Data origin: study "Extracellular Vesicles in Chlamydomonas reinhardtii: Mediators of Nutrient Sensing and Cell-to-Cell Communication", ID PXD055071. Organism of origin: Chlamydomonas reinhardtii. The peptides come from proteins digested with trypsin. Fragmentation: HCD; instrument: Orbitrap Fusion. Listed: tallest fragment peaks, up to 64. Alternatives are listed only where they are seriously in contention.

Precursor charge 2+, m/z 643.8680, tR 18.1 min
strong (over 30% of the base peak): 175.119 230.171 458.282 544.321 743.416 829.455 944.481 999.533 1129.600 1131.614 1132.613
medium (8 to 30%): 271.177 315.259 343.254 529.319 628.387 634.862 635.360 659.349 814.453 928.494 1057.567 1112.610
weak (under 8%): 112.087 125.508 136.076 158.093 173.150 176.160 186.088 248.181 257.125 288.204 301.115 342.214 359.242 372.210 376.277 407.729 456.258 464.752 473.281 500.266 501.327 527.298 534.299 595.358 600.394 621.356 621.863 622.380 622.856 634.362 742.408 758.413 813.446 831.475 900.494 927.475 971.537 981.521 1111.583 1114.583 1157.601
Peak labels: 175.119 y1 +R | 288.204 y2 +I | 359.242 y3 +A | 473.281 y4 +N | 544.321 y5 +A | 659.349 y6 +D | 758.413 y7 +V | 829.455 y8 +A | 944.481 y9 +D | 343.254 b1 +[TMT6plex]-I | 458.282 b2 +D | 529.319 b3 +A | 628.387 b4 +V | 743.416 b5 +D | 814.453 b6 +A | 928.494 b7 +N | 999.533 b8 +A | 1112.610 b9 +I | 158.093 y1-NH3 | 271.177 y2-NH3 | 342.214 y3-NH3 | 456.258 y4-NH3 | 527.298 y5-NH3 | 981.521 b8-H2O | 315.259 a1 | 501.327 a3 | 600.394 a4 | 900.494 a7 | 971.537 a8 | 634.862 parent-H2O²⁺ | 635.360 parent-NH3²⁺ | 186.088 internal-AN | 257.125 internal-ANA | 301.115 internal-DAN | 112.087 imm R-NH3 | 230.171 whole tag
Matches:
  [TMT6plex]-IDAVDANAIR (very strong)
Molecular formula: C52[13C]4H96N15[15N]O18
Mass error: +1.7 ppm
Intensity explained: 70%
Bonds covered: 9 of 9
Protein's organism: Chlamydomonas reinhardtii
Precursor neutral mass: 1285.721 Da